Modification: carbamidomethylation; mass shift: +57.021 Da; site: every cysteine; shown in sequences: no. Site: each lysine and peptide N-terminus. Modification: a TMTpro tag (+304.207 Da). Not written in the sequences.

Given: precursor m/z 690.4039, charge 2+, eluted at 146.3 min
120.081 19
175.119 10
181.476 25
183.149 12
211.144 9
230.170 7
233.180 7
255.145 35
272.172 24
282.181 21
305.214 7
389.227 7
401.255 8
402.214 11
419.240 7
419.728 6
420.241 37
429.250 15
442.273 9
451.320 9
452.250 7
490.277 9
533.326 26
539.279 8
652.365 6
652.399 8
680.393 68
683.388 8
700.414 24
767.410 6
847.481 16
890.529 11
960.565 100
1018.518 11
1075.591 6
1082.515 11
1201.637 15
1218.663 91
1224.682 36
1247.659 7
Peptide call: DIFPIAFPR
How sure: high
PTMs: only the fixed ones
Theoretical neutral mass: 1378.7934 Da
Explained intensity: 63%
Backbone bonds with an ion: 7 of 8
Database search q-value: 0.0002
Protein's organism: Mus musculus
Measured neutral mass: 1378.793 Da
Explained peaks: 175.119 y1, 272.172 y2, 419.240 y3, 490.277 y4, 700.414 y6, 847.481 y7, 960.565 y8, 420.241 b1, 533.326 b2, 680.393 b3, 890.529 b5, 255.145 y2-NH3, 402.214 y3-NH3, 683.388 y6-NH3, 652.399 a3, 183.149 PI-CO internal, 211.144 PI internal, 282.181 PIA internal, 429.250 FPIA internal, 120.081 F immonium, 305.214 cleaved tag

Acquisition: The study covers Homo sapiens and Mus musculus. The sample: run type: fraction series; material: hippocampus; tmt channels: wild type and Crbn knockout mice (4 each); fraction: 4. The proteins had been digested by trypsin. Precursors were fragmented using HCD; instrument: Orbitrap Eclipse.